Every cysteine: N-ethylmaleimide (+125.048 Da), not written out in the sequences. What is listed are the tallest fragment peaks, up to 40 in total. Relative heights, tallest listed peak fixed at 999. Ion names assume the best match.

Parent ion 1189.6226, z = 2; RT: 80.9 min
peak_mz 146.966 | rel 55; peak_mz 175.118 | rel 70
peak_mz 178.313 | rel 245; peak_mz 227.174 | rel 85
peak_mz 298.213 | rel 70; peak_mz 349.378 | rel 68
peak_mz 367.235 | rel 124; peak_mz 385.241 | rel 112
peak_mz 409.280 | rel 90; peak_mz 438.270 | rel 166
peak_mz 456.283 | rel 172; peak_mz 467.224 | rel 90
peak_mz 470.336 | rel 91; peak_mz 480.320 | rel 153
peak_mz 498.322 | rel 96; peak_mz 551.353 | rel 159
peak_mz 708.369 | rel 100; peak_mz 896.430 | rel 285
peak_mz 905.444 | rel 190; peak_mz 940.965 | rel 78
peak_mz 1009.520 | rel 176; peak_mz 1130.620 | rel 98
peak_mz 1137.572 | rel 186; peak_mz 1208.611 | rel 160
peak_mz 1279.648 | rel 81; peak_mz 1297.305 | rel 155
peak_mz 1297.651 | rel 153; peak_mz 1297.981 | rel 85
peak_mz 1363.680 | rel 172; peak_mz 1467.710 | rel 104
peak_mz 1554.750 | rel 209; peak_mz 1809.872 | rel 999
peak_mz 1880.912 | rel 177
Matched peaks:
y17+	1809.872
y7+	896.430
y14+	1554.750
y17++	905.444
y9+	1137.572
y18+	1880.912
y8+	1009.520
y12-NH3+	1363.680
y10+	1208.611
b6-H2O+	551.353
b5-H2O+	480.320
b4-H2O+	367.235
b4+	385.241
y13+	1467.710
y5+	708.369
b5+	498.322
a5+	470.336
y3+	467.224
b2+	227.174
y11+	1279.648
y18++	940.965
y1+	175.118
b3+	298.213
Proposed peptide: LLASLAPSASSTAAQLGMLQYER 99%
Molecular formula: C103H172N28O34S
Calculated monoisotopic mass: 2377.2311 Da
Error: -0.2 ppm
Matched intensity: 76%
Bond coverage: 15 of 22
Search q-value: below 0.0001
Measured neutral mass: 2377.231 Da
Cleavage: one end was not made by the enzyme

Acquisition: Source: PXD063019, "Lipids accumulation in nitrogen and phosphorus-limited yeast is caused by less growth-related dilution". Species in the dataset: Yarrowia lipolytica and Rhodotorula toruloides. Experimental condition: strain: IFO0880; material: cells; method: label-free data-dependent acquisition, Orbitrap Fusion Lumos. Peptides were generated by digestion with trypsin. Fragmentation technique: HCD.